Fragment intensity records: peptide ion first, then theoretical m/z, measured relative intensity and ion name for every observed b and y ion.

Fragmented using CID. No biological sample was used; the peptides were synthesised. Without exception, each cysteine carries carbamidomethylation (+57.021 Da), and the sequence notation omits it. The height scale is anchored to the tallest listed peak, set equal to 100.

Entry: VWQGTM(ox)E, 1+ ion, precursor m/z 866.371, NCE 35
286.155	3	b(2)+
295.096	8	y(2)+
396.144	8	y(3)+
414.214	13	b(3)+
453.165	20	y(4)+
471.235	4	b(4)+
572.283	16	b(5)+
581.224	100	y(5)+
719.318	44	b(6)+
767.303	10	y(6)+

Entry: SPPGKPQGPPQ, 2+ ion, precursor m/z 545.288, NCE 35
185.092	12	b(2)+
244.129	65	y(2)+
339.166	2	b(4)+
341.182	98	y(3)+
376.208	2	y(7)++
423.727	18	b(9)++
453.246	37	y(9)++
467.261	8	b(5)+
472.253	27	b(10)++
501.772	100	y(10)++
526.262	6	y(5)+
564.314	6	b(6)+
623.315	6	y(6)+
692.373	4	b(7)+
749.394	49	b(8)+
751.410	4	y(7)+
808.431	6	y(8)+
846.447	59	b(9)+
905.484	55	y(9)+

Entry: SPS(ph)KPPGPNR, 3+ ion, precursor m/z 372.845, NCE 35
185.092	41	b(2)+
193.611	12	y(3)++
270.648	12	y(5)++
289.162	18	y(2)+
319.174	53	y(6)++
337.649	6	b(6)++
366.160	6	b(7)++
383.222	18	y(7)++
386.215	29	y(3)+
443.236	18	y(4)+
466.721	100	y(8)++
480.185	12	b(4)+
515.247	12	y(9)++
540.289	24	y(5)+
637.342	24	y(6)+

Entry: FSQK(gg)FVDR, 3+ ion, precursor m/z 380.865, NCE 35
175.119	10	y(1)+
195.111	6	y(3)++
235.108	7	b(2)+
268.645	19	y(4)++
290.146	46	y(2)+
303.156	38	b(4)++
363.166	100	b(3)+
389.214	91	y(3)+
426.224	22	b(6)++
453.743	10	y(6)++
483.738	2	b(7)++
497.259	11	y(7)++
536.283	46	y(4)+
605.304	13	b(4)+
752.373	6	b(5)+

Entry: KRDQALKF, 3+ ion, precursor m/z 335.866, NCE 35
147.594	2	y(2)++
166.086	25	y(1)+
200.619	11	b(3)++
239.655	5	y(4)++
264.648	3	b(4)++
294.181	16	y(2)+
300.167	3	b(5)++
303.684	14	y(5)++
356.709	5	b(6)++
361.198	3	y(6)++
400.230	11	b(3)+
407.265	14	y(3)+
420.756	100	b(7)++
439.248	27	y(7)++
478.302	9	y(4)+
599.326	3	b(5)+
606.361	8	y(5)+
712.410	5	b(6)+

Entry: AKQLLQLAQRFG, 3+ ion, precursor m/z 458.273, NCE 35
200.139	6	b(2)+
223.108	8	y(2)+
254.137	15	y(4)++
277.687	5	b(5)++
289.656	20	y(5)++
328.198	5	b(3)+
341.716	40	b(6)++
346.198	26	y(6)++
379.209	15	y(3)+
398.258	53	b(7)++
410.227	40	y(7)++
433.777	74	b(8)++
441.282	59	b(4)+
466.769	15	y(8)++
497.806	8	b(9)++
507.267	100	y(4)+
523.311	4	y(9)++
554.366	20	b(5)+
575.856	27	b(10)++
578.305	61	y(5)+
587.341	15	y(10)++
649.391	12	b(11)++
651.388	3	y(11)++
682.425	17	b(6)+
691.389	41	y(6)+
795.509	10	b(7)+
819.447	3	y(7)+
866.546	1	b(8)+

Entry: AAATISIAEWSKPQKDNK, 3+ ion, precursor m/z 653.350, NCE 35
214.119	2	b(3)+
261.156	6	y(2)+
315.166	4	b(4)+
365.198	2	y(6)++
428.250	3	b(5)+
429.246	3	y(7)++
472.762	1	y(8)++
504.278	1	y(4)+
515.282	2	b(6)+
565.801	4	y(9)++
615.330	6	b(12)++
628.366	3	b(7)+
630.323	15	y(10)++
632.336	15	y(5)+
665.841	13	y(11)++
699.404	1	b(8)+
722.383	17	y(12)++
727.886	4	b(14)++
729.389	8	y(6)+
765.899	93	y(13)++
822.441	35	y(14)++
828.446	2	b(9)+
849.446	50	b(16)++
857.484	4	y(7)+
872.965	58	y(15)++
906.468	3	b(17)++
908.484	100	y(16)++
944.516	8	y(8)+
1130.595	2	y(9)+

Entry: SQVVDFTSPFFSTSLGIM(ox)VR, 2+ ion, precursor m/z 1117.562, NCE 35
414.235	2	b(4)+
421.223	7	y(3)+
529.262	3	b(5)+
534.307	3	y(4)+
591.328	18	y(5)+
676.330	4	b(6)+
704.412	5	y(6)+
729.376	2	y(13)++
777.378	8	b(7)+
791.444	10	y(7)+
853.435	2	y(15)++
864.410	12	b(8)+
892.492	12	y(8)+
910.948	3	y(16)++
960.482	5	y(17)++
961.463	2	b(9)+
979.524	25	y(9)+
1010.016	3	y(18)++
1074.046	7	y(19)++
1108.531	5	b(10)+
1126.593	8	y(10)+
1255.599	9	b(11)+
1273.661	4	y(11)+
1342.631	5	b(12)+
1370.714	100	y(12)+
1443.679	4	b(13)+
1457.746	53	y(13)+
1530.711	3	b(14)+
1558.793	27	y(14)+
1643.795	8	b(15)+
1700.817	2	b(16)+
1705.862	11	y(15)+
1813.901	10	b(17)+
1820.889	15	y(16)+
1919.957	2	y(17)+
1960.936	2	b(18)+

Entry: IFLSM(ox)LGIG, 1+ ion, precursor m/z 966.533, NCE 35
461.276	1	b(4)+
506.264	1	y(5)+
593.296	4	y(6)+
608.311	8	b(5)+
706.380	7	y(7)+
721.395	15	b(6)+
778.417	24	b(7)+
853.449	2	y(8)+
891.501	100	b(8)+

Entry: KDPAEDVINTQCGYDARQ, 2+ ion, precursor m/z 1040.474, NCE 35
303.178	2	y(2)+
374.215	39	y(3)+
412.219	2	b(4)+
489.242	13	y(4)+
541.262	9	b(5)+
652.305	6	y(5)+
656.289	21	b(6)+
709.326	25	y(6)+
755.357	13	b(7)+
834.868	1	y(14)++
853.870	2	b(15)++
868.441	22	b(8)+
869.357	40	y(7)+
870.386	9	y(15)++
889.388	1	b(16)++
918.913	100	y(16)++
967.439	51	b(17)++
976.426	19	y(17)++
982.484	15	b(9)+
997.416	27	y(8)+
1083.532	8	b(10)+
1098.463	41	y(9)+
1211.590	15	b(11)+
1212.506	99	y(10)+
1325.590	64	y(11)+
1371.621	8	b(12)+
1424.659	50	y(12)+
1428.642	3	b(13)+
1539.686	26	y(13)+
1591.706	6	b(14)+
1668.728	8	y(14)+
1706.733	40	b(15)+
1739.765	2	y(15)+
1777.770	2	b(16)+
1836.818	19	y(16)+
1951.845	2	y(17)+